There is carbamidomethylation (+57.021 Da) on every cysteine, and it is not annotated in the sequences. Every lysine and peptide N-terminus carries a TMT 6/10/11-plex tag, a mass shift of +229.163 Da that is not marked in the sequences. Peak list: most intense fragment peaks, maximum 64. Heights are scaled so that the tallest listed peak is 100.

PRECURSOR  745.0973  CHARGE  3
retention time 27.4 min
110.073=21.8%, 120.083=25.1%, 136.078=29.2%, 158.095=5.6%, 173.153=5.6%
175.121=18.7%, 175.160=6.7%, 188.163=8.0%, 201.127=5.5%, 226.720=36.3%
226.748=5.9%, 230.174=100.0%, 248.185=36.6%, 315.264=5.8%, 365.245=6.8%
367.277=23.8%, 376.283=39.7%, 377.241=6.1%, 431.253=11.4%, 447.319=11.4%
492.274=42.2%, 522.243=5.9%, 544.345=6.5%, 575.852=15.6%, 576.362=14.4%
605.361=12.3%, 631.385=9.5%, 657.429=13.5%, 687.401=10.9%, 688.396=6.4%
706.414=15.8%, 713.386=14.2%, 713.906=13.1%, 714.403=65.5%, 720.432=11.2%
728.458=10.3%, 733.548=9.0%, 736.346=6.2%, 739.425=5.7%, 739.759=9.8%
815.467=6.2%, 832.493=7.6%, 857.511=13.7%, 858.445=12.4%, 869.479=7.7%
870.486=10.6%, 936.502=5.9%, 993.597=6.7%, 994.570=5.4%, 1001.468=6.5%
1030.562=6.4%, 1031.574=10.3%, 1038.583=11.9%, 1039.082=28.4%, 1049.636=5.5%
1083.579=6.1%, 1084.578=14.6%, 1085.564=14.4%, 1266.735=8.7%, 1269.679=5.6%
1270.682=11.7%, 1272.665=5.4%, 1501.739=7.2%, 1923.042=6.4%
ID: FDITYVDTNSDKK, 99%
Modifications: only the fixed ones
Formula: C92[13C]12H164N19[15N]3O31
Monoisotopic mass: 2232.2246 Da
Error: +20.3 ppm
Bond coverage: 8 of 12
Measured neutral mass: 2232.270 Da
Residues whose order the peaks leave open: V6-D7, T8-D11
Annotated peaks:
376.283 y1
733.548 y2
367.277 y2^2+
575.852 y6^2+
377.241 b1
492.274 b2
605.361 b3
706.414 b4
869.479 b5
1083.579 b7
688.396 b4-18
739.425 precursor-17^3+
120.083 F immonium
136.078 Y immonium
230.174 intact tag
576.362 y6^2+ 13C
739.759 precursor-17^3+ 13C
Further peaks fit a co-eluting peptide: VSAGLAENQSLSEAWSK, 3+, precursor 745.75. Ions: b4 544.345, b5 657.429, y4 720.432, b6 728.458, b7 857.511

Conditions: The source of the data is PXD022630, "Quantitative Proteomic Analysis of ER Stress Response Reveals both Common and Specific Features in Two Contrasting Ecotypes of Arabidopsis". Taxon: Arabidopsis thaliana. Conditions of this sample: material: whole seedlings. The peptides result from digestion with trypsin. Instrument: Q Exactive, HCD.